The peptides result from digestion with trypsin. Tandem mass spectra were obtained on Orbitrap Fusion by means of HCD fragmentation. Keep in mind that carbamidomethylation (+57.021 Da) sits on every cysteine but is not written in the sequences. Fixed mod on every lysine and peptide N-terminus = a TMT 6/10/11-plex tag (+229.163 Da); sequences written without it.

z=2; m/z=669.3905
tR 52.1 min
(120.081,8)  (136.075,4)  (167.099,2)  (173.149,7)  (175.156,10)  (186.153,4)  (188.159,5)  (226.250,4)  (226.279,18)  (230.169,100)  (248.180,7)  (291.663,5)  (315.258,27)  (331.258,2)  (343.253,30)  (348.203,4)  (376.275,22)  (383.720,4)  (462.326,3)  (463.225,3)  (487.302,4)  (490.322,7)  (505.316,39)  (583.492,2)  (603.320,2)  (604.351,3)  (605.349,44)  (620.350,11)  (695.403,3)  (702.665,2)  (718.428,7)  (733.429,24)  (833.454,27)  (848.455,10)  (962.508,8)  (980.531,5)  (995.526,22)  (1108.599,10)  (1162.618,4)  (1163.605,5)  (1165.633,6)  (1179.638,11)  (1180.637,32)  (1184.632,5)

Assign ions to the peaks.
376.28 -> y1 +K, 505.32 -> y2 +E, 620.35 -> y3 +D, 733.43 -> y4 +L, 848.46 -> y5 +D, 995.53 -> y6 +F, 343.25 -> b1 +L, 490.32 -> b2 +F, 605.35 -> b3 +D, 718.43 -> b4 +L, 833.45 -> b5 +D, 962.51 -> b6 +E, 487.30 -> y2-H2O, 603.32 -> y3-NH3, 315.26 -> a1, 462.33 -> a2, 120.08 -> imm. F, 230.17 -> tag ion

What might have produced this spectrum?
LFDLDEK
Probability: 0.99
Close rivals: none

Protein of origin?
Protein SAAL1 (SAAL1, Q96ER3), residues 210 to 216.